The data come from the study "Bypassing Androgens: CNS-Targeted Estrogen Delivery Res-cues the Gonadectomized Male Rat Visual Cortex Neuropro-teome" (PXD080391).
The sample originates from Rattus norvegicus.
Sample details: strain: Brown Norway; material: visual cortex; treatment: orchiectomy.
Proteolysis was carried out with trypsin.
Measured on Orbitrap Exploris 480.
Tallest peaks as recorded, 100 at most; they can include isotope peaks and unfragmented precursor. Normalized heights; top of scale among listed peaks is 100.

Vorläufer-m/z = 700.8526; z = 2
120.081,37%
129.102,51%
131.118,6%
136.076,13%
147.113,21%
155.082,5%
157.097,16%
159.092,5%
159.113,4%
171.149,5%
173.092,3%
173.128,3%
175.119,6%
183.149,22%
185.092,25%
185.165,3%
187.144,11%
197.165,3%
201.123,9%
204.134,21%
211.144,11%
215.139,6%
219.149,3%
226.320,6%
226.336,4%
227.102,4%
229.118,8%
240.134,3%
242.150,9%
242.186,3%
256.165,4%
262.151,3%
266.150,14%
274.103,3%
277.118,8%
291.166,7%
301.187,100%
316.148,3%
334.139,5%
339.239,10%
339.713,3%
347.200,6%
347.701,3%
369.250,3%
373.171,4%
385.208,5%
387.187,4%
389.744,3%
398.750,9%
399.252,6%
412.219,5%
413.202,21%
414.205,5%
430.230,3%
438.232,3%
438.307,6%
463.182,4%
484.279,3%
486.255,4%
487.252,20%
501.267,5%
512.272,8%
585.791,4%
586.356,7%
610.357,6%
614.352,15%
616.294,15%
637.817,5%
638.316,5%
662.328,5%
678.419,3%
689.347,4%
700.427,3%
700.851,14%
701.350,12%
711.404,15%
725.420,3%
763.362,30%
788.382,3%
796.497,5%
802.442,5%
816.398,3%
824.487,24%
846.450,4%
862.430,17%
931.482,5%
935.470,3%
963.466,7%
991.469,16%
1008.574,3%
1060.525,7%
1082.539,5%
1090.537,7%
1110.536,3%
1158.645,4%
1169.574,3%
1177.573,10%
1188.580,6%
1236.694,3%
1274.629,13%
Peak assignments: [(147.11, "y1 +K"), (204.13, "y2 +G"), (291.17, "y3 +S"), (438.23, "y4 +F"), (816.40, "b7"), (963.47, "b8 +F"), (1110.54, "b9 +F"), (129.10, "y1-H2O"), (935.47, "a8"), (1082.54, "a9"), (700.85, "p²⁺"), (120.08, "immonium F"), (159.09, "immonium W"), (701.35, "p²⁺ isotope")]
Ranking:
- GWRDVTTFFSGK [highly likely, 90%]
PTMs: none; Calculated mass: 1399.6884 Da; Mass error: +1.6 ppm; Explained intensity: 21%; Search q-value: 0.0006; Protein's organism: Rattus norvegicus; Stretches of unproven order: G1-T7